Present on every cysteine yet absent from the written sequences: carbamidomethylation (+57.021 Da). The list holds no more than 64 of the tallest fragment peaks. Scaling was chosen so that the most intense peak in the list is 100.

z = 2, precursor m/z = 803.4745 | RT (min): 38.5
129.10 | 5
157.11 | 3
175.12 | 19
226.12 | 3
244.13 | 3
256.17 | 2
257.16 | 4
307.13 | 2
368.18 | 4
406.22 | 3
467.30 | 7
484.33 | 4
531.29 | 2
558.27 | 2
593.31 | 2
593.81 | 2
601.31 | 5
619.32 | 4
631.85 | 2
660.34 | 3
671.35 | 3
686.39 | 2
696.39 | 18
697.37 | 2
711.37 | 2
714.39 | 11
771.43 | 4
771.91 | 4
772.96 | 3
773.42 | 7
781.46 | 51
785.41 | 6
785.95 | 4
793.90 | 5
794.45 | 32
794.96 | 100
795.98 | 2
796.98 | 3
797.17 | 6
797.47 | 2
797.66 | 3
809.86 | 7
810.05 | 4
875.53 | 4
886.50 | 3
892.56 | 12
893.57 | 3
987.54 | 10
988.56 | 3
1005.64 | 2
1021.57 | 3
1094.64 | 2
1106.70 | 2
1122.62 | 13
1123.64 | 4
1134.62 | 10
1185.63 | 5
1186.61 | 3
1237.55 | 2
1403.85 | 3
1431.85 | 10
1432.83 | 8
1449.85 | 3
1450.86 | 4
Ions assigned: 175.12: y1 +R, 484.33: y4 +PIV, 892.56: y8, 1005.64: y9 +L, 1106.70: y10 +T, 1449.85: y14, 601.31: b6, 714.39: b7 +L, 406.22: b8(2+) +P, 1021.57: b10 +PL, 1122.62: b11 +T, 1431.85: b14 +PIV, 157.11: y1-18, 257.16: y2-17, 467.30: y4-17, 875.53: y8-17, 1432.83: y14-17, 696.39: b7-18, 697.37: b7-17, 686.39: a7, 1094.64: a11, 794.96: precursor-17(2+)
Peptide matches:
  RGGQTTLPPLTPIVR, very high, 99%
Calculated mass: 1604.9362 Da
Precursor neutral mass: 1604.934 Da
Residues the ladder does not order: G2-T5, P9-L10, P12-V14

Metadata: Sample details: run type: standard. Fragmentation by HCD. The sample consists of synthetic peptides.